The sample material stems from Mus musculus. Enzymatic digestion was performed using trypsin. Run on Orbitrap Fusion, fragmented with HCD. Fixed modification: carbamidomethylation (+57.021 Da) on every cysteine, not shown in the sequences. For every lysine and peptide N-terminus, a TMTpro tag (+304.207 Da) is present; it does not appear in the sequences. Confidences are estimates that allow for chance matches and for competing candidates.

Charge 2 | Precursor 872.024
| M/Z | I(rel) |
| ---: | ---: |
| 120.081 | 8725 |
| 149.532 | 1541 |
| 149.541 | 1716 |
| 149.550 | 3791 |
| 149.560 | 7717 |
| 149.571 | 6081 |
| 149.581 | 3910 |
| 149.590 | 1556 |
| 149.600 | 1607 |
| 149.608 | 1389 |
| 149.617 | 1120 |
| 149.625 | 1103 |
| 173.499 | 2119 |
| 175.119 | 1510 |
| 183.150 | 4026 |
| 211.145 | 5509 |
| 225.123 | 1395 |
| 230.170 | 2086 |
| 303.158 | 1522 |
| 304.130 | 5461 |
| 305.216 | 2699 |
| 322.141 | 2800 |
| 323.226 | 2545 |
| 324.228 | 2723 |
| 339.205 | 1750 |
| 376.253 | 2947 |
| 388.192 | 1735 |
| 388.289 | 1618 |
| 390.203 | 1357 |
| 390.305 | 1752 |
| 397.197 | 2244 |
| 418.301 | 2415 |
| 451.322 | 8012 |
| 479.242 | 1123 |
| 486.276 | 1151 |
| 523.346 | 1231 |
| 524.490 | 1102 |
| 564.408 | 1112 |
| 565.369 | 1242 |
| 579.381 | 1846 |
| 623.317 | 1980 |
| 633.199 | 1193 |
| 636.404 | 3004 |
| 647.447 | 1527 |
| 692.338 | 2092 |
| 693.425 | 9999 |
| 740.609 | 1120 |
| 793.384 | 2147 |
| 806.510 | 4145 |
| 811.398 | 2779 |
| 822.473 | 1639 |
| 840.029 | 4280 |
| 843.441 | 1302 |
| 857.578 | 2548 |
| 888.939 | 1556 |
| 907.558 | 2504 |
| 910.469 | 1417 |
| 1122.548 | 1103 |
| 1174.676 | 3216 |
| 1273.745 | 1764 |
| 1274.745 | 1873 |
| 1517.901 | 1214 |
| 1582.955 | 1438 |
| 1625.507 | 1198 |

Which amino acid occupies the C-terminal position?
K, lysine.

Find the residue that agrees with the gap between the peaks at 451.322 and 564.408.
A gap of 113.086 fits leucine or isoleucine (L/I), residue mass 113.084.

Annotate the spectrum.
451.32 is y1 +K; 564.41 is y2 +L; 418.30 is b1 +L; 565.37 is b2 +F; 693.43 is b3 +Q; 822.47 is b4 +E; 647.45 is y3-CH4SO; 857.58 is y5-CH4SO; 390.31 is a1; 840.03 is p-CH4SO(2+); 120.08 is imm. F; 305.22 is whole tag

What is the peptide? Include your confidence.
LFQEPLM(+15.99)LK (almost certain)

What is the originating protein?
Procathepsin L (Ctsl, P06797), residues 105 to 113.